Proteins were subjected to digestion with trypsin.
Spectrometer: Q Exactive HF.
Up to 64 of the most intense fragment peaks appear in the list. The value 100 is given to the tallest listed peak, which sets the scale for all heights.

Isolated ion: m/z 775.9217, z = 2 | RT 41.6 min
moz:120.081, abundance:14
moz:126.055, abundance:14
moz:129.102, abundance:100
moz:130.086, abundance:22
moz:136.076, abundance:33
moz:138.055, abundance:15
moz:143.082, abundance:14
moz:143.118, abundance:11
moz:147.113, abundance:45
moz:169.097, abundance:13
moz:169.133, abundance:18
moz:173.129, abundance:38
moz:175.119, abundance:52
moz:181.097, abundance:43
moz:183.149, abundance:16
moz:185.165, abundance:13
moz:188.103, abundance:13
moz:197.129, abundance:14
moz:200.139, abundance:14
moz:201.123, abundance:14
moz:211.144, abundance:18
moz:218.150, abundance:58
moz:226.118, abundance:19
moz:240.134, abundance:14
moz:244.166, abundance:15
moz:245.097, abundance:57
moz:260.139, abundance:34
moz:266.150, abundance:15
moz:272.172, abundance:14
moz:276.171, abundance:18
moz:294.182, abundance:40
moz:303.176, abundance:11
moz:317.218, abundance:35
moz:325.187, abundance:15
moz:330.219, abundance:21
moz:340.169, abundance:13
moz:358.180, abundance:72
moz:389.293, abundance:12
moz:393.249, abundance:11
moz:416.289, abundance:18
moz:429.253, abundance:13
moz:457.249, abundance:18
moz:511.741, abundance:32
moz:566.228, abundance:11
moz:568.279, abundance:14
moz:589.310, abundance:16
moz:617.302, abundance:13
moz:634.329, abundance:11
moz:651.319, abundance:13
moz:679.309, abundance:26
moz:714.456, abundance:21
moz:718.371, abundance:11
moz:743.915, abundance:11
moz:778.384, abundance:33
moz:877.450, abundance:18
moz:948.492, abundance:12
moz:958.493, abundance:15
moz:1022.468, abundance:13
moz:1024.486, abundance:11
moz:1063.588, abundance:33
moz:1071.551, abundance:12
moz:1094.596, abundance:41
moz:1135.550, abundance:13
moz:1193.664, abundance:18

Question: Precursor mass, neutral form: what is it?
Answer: Neutral mass: 1549.829 Da; formula: (m/z − 1.00728) × 2.

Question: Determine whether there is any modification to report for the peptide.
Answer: Yes, this peptide carries oxidation on M1.

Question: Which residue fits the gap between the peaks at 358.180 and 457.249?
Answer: Gap: 99.069 | Match: valine (V) | Residue mass: 99.068

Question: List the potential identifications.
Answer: M[+15.9949]PLVGGHEGAGIVVAK
Conf.: 99%
Could also be: n/a

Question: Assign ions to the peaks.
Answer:
129.102  y1-H2O
130.086  y1-NH3
147.113  y1
181.097  b2-CH4SO
200.139  y2-H2O
201.123  y2-NH3
218.150  y2
245.097  b2
294.182  b3-CH4SO
317.218  y3
340.169  b3-H2O
358.180  b3
393.249  b4-CH4SO
416.289  y4
429.253  a4
457.249  b4
511.741  b11++
568.279  b12++
714.456  y8
1022.468  b11
1094.596  y12
1135.550  b12
1193.664  y13